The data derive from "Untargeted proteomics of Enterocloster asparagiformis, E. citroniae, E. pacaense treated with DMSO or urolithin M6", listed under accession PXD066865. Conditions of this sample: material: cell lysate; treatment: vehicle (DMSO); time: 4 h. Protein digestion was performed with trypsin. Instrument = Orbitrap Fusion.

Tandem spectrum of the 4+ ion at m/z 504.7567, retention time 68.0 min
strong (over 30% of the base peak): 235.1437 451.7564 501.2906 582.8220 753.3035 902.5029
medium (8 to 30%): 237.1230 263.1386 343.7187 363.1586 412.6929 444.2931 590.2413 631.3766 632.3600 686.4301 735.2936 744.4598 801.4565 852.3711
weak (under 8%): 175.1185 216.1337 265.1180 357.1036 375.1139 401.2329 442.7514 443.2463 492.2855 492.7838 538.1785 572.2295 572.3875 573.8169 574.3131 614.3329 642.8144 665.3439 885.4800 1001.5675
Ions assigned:
m/z 175.12: y1+ +R
m/z 444.29: y4+ +GVI
m/z 572.39: y5+ +K
m/z 686.43: y6+ +N
m/z 343.72: y6++
m/z 801.46: y7+ +D
m/z 401.23: y7++
m/z 902.50: y8+ +T
m/z 451.76: y8++
m/z 1001.57: y9+ +V
m/z 501.29: y9++
m/z 582.82: y10++ +Y
m/z 632.36: y11++ +V
m/z 216.13: b2+ +SK
m/z 590.24: b6+
m/z 753.30: b7+ +Y
m/z 852.37: b8+ +V
m/z 885.48: y8-NH3+
m/z 442.75: y8-H2O++
m/z 443.25: y8-NH3++
m/z 492.29: y9-H2O++
m/z 573.82: y10-H2O++
m/z 574.31: y10-NH3++
m/z 572.23: b6-H2O+
m/z 735.29: b7-H2O+
m/z 235.14: internal YV-CO
m/z 263.14: internal YV
m/z 375.11: internal DGSD
m/z 492.78: y9-H2O++ 13C
Putative peptide: SKDGSDYVYVTDNKGVIR
ID confidence: confident, 99%
Modified residues: none
Molecular formula: C87H138N24O31
Calculated monoisotopic mass: 2014.9960 Da
Bond coverage: 11 of 17
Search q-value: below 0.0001
Taxon: Enterocloster citroniae
Observed mass: 2014.998 Da
Order taken from the database: S1-K2, D3-D6, G15-I17